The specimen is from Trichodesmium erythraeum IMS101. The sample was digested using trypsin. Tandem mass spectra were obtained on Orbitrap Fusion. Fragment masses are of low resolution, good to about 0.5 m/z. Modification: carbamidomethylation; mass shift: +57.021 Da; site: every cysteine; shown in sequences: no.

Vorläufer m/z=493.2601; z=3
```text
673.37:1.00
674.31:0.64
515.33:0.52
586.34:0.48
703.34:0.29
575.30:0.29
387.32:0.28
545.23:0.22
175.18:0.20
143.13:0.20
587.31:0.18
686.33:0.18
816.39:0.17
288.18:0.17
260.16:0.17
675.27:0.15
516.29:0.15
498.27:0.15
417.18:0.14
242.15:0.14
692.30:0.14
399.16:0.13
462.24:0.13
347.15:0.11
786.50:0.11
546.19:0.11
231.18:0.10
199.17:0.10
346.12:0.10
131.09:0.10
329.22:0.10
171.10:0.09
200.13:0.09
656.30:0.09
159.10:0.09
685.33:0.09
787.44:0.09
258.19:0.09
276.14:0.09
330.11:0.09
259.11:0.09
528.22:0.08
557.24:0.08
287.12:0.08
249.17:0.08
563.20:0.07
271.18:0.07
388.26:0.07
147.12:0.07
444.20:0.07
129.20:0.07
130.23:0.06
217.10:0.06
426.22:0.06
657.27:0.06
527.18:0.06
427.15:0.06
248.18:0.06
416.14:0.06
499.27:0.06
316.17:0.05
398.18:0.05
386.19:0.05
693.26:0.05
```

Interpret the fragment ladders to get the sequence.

In neutral form, the 3+ precursor at m/z 493.2601 has a mass of 1476.758 Da.

y ions: C-terminus first, starting mass water plus a proton (19.018):
y1 175.18: +156.16 = R
y2 288.18: +113.00 = L/I
y3 387.32: +99.14 = V
y4 515.33: +128.01 = K/Q
y5 586.34: +71.01 = A
y6 673.37: +87.03 = S
y7 786.50: +113.13 = L/I
Step from the last y ion to MH+: 691.27 = residues not identified by this step

For the b series, read from the N-terminus and start from a proton (1.007):
b2 276.14: +275.13 = a gap that could be C(+57.02) + D, or F + K/Q, or K/Q + M(+15.99)
b3 347.15: +71.01 = A
b5 563.20: +216.05 = a gap that could be D + T, or E + S
b6 692.30: +129.10 = E

These singly charged ions give only part of the sequence: <gap 275.13>A<gap 216.05>ELSA(K/Q)VLR. L = Leu or Ile.

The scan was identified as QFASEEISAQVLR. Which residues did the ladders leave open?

Gap 275.13 -> QF (275.127)
Gap 216.05 -> SE (216.075)
Calculated mass 1476.757 Da; observed 1476.758 Da.

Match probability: 99%
Assigned peaks:
* 175.18 = y1
* 248.18 = a2
* 258.19 = y4 2+ or b2-H2O
* 271.18 = y2-NH3
* 276.14 = b2
* 288.18 = y2
* 347.15 = b3
* 387.32 = y3
* 388.26 = y3 isotope
* 416.14 = b4-H2O
* 417.18 = b4-NH3
* 498.27 = y4-NH3
* 499.27 = y4-NH3 isotope
* 515.33 = y4
* 516.29 = y4 isotope
* 545.23 = b5-H2O
* 563.20 = b5
* 586.34 = y5
* 587.31 = y5 isotope
* 673.37 = y6
* 692.30 = b6
* 693.26 = b6 isotope
* 786.50 = y7